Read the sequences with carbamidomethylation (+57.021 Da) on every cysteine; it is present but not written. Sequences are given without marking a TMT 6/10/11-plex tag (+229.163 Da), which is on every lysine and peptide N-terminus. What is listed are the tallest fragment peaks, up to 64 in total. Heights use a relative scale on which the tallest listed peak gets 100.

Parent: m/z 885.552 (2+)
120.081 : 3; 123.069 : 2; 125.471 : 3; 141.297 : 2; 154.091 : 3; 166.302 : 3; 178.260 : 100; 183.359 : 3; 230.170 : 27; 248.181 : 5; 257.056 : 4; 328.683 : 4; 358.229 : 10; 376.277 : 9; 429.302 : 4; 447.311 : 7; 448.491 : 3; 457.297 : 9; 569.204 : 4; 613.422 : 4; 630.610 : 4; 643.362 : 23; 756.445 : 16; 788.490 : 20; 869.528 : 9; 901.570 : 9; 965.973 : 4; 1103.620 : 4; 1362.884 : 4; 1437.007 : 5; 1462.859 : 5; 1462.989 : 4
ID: QVADIILPMLAK (99%)
Modified residues: only the fixed ones
Elemental formula: C76[13C]8H146N16[15N]2O20S
Intensity explained: 45%
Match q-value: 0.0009
Observed mass: 1769.089 Da
Order not shown by the fragments: A3-D4, P8-L10
Assignments:
120.081 : 3 = none; 123.069 : 2 = none; 125.471 : 3 = none; 141.297 : 2 = none; 154.091 : 3 = none; 166.302 : 3 = none; 178.260 : 100 = none; 183.359 : 3 = none; 230.170 : 27 = cleaved tag; 248.181 : 5 = none; 257.056 : 4 = none; 328.683 : 4 = none; 358.229 : 10 = b1+; 376.277 : 9 = y1+; 429.302 : 4 = a2+; 447.311 : 7 = y2+; 448.491 : 3 = none; 457.297 : 9 = b2+; 569.204 : 4 = none; 613.422 : 4 = none; 630.610 : 4 = none; 643.362 : 23 = b4+; 756.445 : 16 = b5+; 788.490 : 20 = y5+; 869.528 : 9 = b6+; 901.570 : 9 = y6+; 965.973 : 4 = none; 1103.620 : 4 = none; 1362.884 : 4 = none; 1437.007 : 5 = none; 1462.859 : 5 = none; 1462.989 : 4 = none

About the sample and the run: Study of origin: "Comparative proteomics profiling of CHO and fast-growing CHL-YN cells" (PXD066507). The material is from Cricetulus griseus. Experimental condition: tmt channels: CHO-K1-IgG cells, CHL-YN-IgG cells, lung tissue (triplicates); fraction: 23. Proteins were digested with trypsin. Which instrument and fragmentation? Orbitrap Fusion Lumos and HCD.